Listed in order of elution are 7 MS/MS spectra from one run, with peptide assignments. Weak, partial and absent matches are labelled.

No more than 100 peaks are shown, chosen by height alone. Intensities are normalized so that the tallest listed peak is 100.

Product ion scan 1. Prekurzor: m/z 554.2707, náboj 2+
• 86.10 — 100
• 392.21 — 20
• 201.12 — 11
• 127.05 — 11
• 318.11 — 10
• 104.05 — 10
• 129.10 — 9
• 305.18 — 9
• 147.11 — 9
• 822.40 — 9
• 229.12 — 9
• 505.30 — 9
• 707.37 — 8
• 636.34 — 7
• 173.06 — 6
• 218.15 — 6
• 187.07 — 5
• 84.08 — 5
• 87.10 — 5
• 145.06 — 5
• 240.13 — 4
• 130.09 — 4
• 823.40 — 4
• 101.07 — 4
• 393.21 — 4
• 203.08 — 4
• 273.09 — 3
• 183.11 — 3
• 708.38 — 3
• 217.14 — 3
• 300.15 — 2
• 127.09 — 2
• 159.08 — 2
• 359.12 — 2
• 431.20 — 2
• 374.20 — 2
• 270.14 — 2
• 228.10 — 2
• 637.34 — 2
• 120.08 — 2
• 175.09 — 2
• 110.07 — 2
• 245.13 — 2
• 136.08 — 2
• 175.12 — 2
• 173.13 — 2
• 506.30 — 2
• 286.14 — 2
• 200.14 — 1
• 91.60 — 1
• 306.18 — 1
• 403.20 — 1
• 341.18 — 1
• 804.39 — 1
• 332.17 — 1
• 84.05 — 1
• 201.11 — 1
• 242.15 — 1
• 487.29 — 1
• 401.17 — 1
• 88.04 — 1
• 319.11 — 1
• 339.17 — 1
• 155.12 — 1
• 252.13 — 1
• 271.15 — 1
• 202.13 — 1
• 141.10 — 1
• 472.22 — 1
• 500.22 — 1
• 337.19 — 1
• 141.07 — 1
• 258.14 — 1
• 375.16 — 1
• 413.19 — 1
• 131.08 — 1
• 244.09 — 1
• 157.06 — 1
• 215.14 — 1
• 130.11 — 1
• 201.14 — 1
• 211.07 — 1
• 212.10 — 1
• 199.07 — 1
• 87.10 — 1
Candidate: GDIDAMISSAK (confidence 99%)
Error: -0.8 ppm
Species: Homo sapiens
Observed mass: 1106.527 Da
Fragment assignments: 84.08 imm K-NH3, 86.10 imm L/I, 87.10 imm L/I isotope, 88.04 imm D, 104.05 imm M, 129.10 y1-H2O+, 130.09 y1-NH3+, 130.11 y1-H2O+ isotope, 131.08 internal-SA-CO, 141.07 internal-SA-H2O, 145.06 a2+, 147.11 y1+, 159.08 internal-SA, 173.06 b2+, 175.09 internal-AM-CO, 187.07 internal-DA, 200.14 y2-H2O+, 201.12 y2-NH3+, 202.13 y2-NH3+ isotope, 203.08 internal-AM, 217.14 internal-MI-CO, 218.15 y2+, 229.12 internal-DI, 245.13 internal-MI, 258.14 a3+, 286.14 b3+, 300.15 internal-IDA, 305.18 y3+, 306.18 y3+ isotope, 318.11 internal-DAM, 319.11 internal-DAM isotope, 332.17 internal-MIS, 374.20 y4-H2O+, 392.21 y4+, 393.21 y4+ isotope, 401.17 b4+, 403.20 internal-AMIS, 431.20 internal-IDAM, 505.30 y5+, 506.30 y5+ isotope, 636.34 y6+, 637.34 y6+ isotope, 707.37 y7+, 708.38 y7+ isotope, 804.39 y8-H2O+, 822.40 y8+, 823.40 y8+ isotope

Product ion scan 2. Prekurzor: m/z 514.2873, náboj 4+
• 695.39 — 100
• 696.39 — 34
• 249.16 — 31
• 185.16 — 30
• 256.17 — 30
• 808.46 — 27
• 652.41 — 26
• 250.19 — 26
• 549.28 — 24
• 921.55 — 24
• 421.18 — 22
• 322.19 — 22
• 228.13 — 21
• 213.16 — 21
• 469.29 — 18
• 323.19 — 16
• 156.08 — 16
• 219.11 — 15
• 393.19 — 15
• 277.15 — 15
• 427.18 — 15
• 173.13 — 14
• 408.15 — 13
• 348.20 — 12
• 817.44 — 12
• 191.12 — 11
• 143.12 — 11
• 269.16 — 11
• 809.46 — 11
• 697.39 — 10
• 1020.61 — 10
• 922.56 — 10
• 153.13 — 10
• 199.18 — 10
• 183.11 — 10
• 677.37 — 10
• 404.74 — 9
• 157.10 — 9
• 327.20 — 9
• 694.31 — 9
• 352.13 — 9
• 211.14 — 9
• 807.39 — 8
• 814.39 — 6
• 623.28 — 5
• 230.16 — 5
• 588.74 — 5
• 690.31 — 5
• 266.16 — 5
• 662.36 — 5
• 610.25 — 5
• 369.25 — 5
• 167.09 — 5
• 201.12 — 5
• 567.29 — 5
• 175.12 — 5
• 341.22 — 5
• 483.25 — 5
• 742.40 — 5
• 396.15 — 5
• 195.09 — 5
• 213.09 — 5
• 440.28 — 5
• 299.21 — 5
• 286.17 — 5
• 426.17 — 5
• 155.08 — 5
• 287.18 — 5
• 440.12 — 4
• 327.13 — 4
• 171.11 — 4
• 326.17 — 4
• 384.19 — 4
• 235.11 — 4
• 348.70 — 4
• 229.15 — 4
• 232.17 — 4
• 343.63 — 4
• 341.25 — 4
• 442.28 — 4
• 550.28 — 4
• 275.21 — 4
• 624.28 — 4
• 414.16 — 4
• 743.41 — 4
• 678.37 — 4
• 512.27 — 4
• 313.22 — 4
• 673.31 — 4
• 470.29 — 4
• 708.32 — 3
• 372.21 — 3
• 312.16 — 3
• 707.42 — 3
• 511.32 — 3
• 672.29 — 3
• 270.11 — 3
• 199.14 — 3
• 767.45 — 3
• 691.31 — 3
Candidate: YLEGTGSVAGVVLLPEGHKK (confidence 99%)
Error: -0.3 ppm
Species: Homo sapiens
Observed mass: 2053.120 Da
Fragment assignments: 228.13 internal-VAG, 249.16 a2+, 256.17 internal-GVV, 275.21 y2+, 277.15 b2+, 327.20 internal-VAGV, 348.20 y6++, 348.70 y6++ isotope, 369.25 internal-GVVL, 404.74 y7++, 421.18 internal-PEGH, 469.29 y4+, 470.29 y4+ isotope, 549.28 internal-PEGHK, 550.28 internal-PEGHK isotope, 677.37 y6-H2O+, 678.37 y6-H2O+ isotope, 690.31 b7-H2O+, 691.31 b7-H2O+ isotope, 695.39 y6+, 696.39 y6+ isotope, 708.32 b7+, 807.39 b8+, 808.46 y7+, 809.46 y7+ isotope, 921.55 y8+, 1020.61 y9+

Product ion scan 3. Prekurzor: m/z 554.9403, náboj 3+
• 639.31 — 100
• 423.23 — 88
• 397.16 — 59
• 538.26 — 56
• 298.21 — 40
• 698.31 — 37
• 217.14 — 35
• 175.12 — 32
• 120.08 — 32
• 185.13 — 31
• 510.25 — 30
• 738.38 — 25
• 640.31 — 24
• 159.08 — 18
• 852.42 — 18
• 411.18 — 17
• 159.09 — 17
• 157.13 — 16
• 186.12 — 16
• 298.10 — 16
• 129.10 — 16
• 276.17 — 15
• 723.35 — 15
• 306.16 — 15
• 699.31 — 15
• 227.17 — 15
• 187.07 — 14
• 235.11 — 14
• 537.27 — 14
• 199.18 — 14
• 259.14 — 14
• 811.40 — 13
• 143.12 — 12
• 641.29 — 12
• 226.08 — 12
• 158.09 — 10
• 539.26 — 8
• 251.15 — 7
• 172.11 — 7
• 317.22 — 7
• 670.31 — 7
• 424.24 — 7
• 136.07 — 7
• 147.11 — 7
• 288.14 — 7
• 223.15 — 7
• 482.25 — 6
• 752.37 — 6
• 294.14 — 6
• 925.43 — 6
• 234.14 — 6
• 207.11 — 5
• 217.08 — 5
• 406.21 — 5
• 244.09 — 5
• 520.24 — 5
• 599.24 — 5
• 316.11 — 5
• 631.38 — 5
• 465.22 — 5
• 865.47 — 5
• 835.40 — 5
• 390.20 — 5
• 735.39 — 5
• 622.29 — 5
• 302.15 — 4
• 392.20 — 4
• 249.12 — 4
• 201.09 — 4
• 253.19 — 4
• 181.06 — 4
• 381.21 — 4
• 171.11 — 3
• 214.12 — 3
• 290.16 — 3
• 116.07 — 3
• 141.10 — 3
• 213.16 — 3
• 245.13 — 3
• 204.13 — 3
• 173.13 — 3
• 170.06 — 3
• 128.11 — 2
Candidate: VC[Carbamidomethyl]HLMGINVTDFTR (confidence 99%)
Error: -1.6 ppm
Species: Homo sapiens
Observed mass: 1661.799 Da
Fragment assignments: 120.08 imm F, 143.12 internal-GI-CO, 158.09 y1-NH3+, 171.11 internal-GI, 175.12 y1+, 186.12 internal-NV-CO, 214.12 internal-NV, 217.08 internal-TD, 217.14 internal-LM-CO, 223.15 internal-HL-CO, 245.13 internal-LM, 249.12 internal-FT, 251.15 internal-HL, 259.14 y2-NH3+, 276.17 y2+, 298.10 internal-C[Carbamidomethyl]H, 302.15 internal-LMG, 397.16 b3+, 411.18 internal-C[Carbamidomethyl]HL, 423.23 y3+, 424.24 y3+ isotope, 482.25 a4+, 510.25 b4+, 538.26 y4+, 539.26 y4+ isotope, 639.31 y5+, 640.31 y5+ isotope, 641.29 b5+, 670.31 a6+, 698.31 b6+, 699.31 b6+ isotope, 738.38 y6+, 811.40 b7+, 835.40 y7-NH3+, 852.42 y7+, 925.43 b8+

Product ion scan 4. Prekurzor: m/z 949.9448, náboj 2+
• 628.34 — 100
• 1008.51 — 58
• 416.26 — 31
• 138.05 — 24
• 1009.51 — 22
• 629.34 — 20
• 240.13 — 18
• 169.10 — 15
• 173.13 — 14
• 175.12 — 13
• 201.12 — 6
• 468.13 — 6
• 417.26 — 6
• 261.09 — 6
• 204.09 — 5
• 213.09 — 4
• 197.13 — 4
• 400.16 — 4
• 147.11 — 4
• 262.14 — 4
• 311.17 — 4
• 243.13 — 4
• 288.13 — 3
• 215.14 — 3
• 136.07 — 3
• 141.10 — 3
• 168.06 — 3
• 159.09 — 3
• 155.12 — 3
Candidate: APAAC[Carbamidomethyl]FC[Carbamidomethyl]IPAPDPDAVAR (confidence 90%)
Error: -3.4 ppm
Species: Homo sapiens
Observed mass: 1897.875 Da
Fragment assignments: 141.10 a2+, 169.10 b2+, 175.12 y1+, 213.09 internal-PD, 240.13 b3+, 311.17 b4+, 400.16 internal-PAAC[Carbamidomethyl], 416.26 y4+, 417.26 y4+ isotope, 468.13 internal-C[Carbamidomethyl]FC[Carbamidomethyl], 628.34 y6+, 629.34 y6+ isotope, 1008.51 y10+, 1009.51 y10+ isotope

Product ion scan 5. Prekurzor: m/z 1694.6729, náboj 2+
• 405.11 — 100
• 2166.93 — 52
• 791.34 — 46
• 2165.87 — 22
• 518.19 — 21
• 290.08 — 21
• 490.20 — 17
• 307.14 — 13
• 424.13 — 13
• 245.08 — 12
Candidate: C[Carbamidomethyl]EDIDEC[Carbamidomethyl]STIPGIC[Carbamidomethyl]EGGEC[Carbamidomethyl]TNTVSSYFC[Carbamidomethyl]K (confidence 60%); another sequence or form (confidence 40%)
Observed mass: 3387.331 Da
Fragment assignments: 245.08 internal-ED, 290.08 b2+, 307.14 y2+, 405.11 b3+, 518.19 b4+, 791.34 y6+, 2165.87 y19+

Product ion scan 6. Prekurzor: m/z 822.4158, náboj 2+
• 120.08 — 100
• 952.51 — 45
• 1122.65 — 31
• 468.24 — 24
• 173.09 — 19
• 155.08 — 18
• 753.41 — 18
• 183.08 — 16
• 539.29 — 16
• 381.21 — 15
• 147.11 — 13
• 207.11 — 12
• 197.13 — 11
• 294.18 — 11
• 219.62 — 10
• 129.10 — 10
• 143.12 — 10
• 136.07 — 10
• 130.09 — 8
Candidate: EASSFGIAQTLASSFK (confidence 90%)
Error: -1.9 ppm
Species: Homo sapiens
Observed mass: 1642.817 Da
Fragment assignments: 120.08 imm F, 129.10 y1-H2O+, 130.09 y1-NH3+, 147.11 y1+, 173.09 a2+, 183.08 b2-H2O+, 294.18 y2+, 381.21 y3+, 468.24 y4+, 539.29 y5+, 753.41 y7+, 952.51 y9+

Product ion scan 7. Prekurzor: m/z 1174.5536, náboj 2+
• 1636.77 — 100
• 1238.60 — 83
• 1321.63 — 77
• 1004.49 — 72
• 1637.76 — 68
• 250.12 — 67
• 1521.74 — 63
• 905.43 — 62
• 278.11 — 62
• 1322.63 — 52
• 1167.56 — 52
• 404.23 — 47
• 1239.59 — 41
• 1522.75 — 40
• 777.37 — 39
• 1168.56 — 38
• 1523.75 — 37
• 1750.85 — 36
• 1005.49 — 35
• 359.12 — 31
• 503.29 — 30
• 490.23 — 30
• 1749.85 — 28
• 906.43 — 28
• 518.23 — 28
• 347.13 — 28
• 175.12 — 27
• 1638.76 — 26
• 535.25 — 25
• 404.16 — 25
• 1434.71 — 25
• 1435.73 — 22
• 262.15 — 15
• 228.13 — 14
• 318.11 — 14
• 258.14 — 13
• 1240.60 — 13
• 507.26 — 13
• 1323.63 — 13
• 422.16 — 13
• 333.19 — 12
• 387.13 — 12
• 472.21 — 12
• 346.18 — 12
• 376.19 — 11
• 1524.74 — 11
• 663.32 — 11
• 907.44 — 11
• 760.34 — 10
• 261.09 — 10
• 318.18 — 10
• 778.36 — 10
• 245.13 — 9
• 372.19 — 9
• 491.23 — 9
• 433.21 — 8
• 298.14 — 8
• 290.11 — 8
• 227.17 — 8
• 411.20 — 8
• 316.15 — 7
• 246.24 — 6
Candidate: NYSGLIDSLM[Oxidation]AYVQNC[Carbamidomethyl]VAASR (confidence 99%)
Error: -0.4 ppm
Species: Homo sapiens
Observed mass: 2347.093 Da
Fragment assignments: 175.12 y1+, 227.17 internal-LI, 228.13 internal-VQ, 245.13 y2-NH3+, 250.12 a2+, 258.14 internal-SGL, 261.09 b2-NH3+, 262.15 y2+, 278.11 b2+, 298.14 internal-IDS-H2O, 316.15 internal-IDS, 333.19 y3+, 347.13 b3-H2O+, 404.16 b4-H2O+, 404.23 y4+, 422.16 b4+, 503.29 y5+, 507.26 a5+, 518.23 b5-NH3+, 535.25 b5+, 663.32 y6+, 760.34 y7-NH3+, 777.37 y7+, 778.36 y7+ isotope, 905.43 y8+, 906.43 y8+ isotope, 907.44 y8+ 2nd isotope, 1004.49 y9+, 1005.49 y9+ isotope, 1167.56 y10+, 1168.56 y10+ isotope, 1238.60 y11+, 1239.59 y11+ isotope, 1240.60 y11+ 2nd isotope, 1321.63 y12-CH4SO+, 1322.63 y12-CH4SO+ isotope, 1323.63 y12-CH4SO+ 2nd isotope, 1434.71 y13-CH4SO+, 1521.74 y14-CH4SO+, 1522.75 y14-CH4SO+ isotope, 1523.75 y14-CH4SO+ 2nd isotope, 1524.74 y14-CH4SO+ 3rd isotope, 1636.77 y15-CH4SO+, 1637.76 y15-CH4SO+ isotope, 1638.76 y15-CH4SO+ 2nd isotope, 1749.85 y16-CH4SO+, 1750.85 y16-CH4SO+ isotope

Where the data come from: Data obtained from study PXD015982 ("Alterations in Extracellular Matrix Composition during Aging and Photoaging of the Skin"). Origin (species): Homo sapiens. Cryo-milled skin was extracted step-wise into a cellular fraction (NaCl/CHAPS), a soluble ECM fraction (chaotrope) and an insoluble ECM fraction (CNBr digest). Each fraction was digested by FASP with trypsin and analysed by nanoLC C18 120-min gradient on an LTQ Orbitrap Velos with top-20 CID. The sample: material: skin, inner arm (sun-protected). Protease for the digest: trypsin. The mass spectrometer used for acquisition was LTQ Orbitrap Velos.